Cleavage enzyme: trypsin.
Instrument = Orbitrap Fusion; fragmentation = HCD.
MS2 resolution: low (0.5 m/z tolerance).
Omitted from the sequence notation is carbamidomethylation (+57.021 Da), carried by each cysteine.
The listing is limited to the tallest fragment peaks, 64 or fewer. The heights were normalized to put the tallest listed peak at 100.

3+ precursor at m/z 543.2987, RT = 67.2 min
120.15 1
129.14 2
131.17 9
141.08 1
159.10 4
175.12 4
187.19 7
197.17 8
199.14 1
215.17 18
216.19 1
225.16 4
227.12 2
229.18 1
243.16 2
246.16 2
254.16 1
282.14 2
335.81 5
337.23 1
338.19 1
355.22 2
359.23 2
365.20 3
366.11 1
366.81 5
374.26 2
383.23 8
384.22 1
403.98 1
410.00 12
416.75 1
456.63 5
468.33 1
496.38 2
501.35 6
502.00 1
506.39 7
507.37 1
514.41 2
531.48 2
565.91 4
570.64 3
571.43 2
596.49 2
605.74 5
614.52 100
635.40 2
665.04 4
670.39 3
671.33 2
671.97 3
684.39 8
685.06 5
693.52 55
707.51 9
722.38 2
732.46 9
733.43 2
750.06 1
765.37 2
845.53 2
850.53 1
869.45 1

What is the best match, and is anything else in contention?
  EIGTPERIPEFIAR 99%

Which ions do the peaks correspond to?
175.12: y1
215.17: a2
225.16: b2-H2O
366.81: y6^2
383.23: b4-H2O or b7-H2O^2
410.00: y10^3
501.35: y8^2
506.39: y4
507.37: y4+i
565.91: y9^2
614.52: y10^2
665.04: y11^2
693.52: y12^2
732.46: y6
733.43: y6+i
845.53: y7

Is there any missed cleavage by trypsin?
1; cleavage was missed after R7.

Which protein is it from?
Citrate synthase (N4G62_05980, A0ABU5LPD0, Sphingomonas sanguinis), residues 277 to 290 (shared; other genes: 1).

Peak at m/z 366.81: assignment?
The signal at m/z 366.81 corresponds to y6^2, namely the last 6 residues (PEFIAR), charge 2+.

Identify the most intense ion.
Assignment for m/z 614.52: y10^2, i.e. the last 10 residues (PERIPEFIAR), charge 2+.